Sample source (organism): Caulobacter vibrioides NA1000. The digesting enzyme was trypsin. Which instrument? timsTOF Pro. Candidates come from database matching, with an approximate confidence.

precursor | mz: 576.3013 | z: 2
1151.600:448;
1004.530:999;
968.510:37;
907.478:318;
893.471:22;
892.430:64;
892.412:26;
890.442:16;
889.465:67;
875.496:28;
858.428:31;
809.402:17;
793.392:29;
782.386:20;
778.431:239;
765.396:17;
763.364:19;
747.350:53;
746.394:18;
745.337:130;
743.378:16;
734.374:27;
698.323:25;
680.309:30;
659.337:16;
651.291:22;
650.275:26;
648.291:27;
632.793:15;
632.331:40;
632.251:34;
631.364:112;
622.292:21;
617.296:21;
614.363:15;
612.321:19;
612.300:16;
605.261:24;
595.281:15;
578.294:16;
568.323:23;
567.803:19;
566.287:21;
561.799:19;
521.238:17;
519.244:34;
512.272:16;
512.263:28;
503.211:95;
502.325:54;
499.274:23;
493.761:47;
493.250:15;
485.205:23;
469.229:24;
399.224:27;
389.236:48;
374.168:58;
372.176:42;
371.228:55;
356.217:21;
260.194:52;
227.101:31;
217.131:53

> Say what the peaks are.
| m/z | ion |
|---|---|
| 260.194 | y2 |
| 389.236 | y3 |
| 502.325 | y4 |
| 631.364 | y5 |
| 778.431 | y6 |
| 907.478 | y7 |
| 1004.530 | y8 |
| 374.168 | b3 |
| 521.238 | b4 |
| 650.275 | b5 |
| 763.364 | b6 |
| 892.412 | b7 |
| 371.228 | y3-H2O |
| 889.465 | y7-H2O |
| 890.442 | y7-NH3 |
| 493.761 | y8-H2O^2 |
| 217.131 | a2 |
| 1151.600 | p |
| 227.101 | int. PE |
| 356.217 | int. IEL |
| 372.176 | int. EIE |
| 503.211 | int. PEFE |
| 519.244 | int. EFEI |
| 745.337 | int. PEFEIE |

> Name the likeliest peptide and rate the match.
FPEFEIELK, 99%

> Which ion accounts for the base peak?
The signal at m/z 1004.530 corresponds to y8, namely the last 8 residues (PEFEIELK), charge 1+.